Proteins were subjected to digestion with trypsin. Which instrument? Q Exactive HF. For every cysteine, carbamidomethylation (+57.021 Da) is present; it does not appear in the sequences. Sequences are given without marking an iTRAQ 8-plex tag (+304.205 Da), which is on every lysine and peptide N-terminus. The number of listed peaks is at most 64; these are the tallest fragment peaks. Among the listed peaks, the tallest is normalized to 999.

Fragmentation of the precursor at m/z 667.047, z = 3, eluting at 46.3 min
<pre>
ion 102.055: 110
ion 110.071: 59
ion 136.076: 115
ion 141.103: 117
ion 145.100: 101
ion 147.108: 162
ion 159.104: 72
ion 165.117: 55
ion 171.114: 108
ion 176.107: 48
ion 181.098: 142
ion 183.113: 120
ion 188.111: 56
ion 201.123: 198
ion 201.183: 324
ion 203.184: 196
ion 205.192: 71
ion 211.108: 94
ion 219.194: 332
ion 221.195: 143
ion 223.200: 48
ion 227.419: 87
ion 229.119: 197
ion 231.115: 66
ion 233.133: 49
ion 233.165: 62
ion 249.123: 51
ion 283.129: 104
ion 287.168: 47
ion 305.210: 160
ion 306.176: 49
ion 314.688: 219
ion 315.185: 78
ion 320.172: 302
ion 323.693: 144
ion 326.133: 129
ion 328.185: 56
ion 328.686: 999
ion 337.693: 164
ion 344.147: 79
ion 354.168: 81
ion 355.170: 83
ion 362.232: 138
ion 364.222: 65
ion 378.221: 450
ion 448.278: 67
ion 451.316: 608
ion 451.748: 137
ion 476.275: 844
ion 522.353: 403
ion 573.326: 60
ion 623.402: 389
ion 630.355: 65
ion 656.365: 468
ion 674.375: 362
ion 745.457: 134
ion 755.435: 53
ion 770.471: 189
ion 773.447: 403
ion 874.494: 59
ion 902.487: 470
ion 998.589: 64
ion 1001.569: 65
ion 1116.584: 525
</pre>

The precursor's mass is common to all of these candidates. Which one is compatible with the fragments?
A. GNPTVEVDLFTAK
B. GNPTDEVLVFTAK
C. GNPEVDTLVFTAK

The answer is A. Counting the matched b and y ions gives 12 for A, 8 for B and 7 for C.

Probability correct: 99%
Annotated peaks:
102.055  imm E
183.113  int. TV-H2O
201.123  int. TV
211.108  int. VE-H2O
229.119  int. VE
231.115  int. FT-H2O
249.123  int. FT
305.210  intact tag
326.133  int. EVD-H2O
328.185  int. VEV
344.147  int. EVD
362.232  b1
448.278  a2
451.316  y1
476.275  b2
522.353  y2
573.326  b3
623.402  y3
656.365  b4-H2O
674.375  b4
755.435  b5-H2O
770.471  y4
773.447  b5
874.494  a6
902.487  b6
998.589  y6
1116.584  b8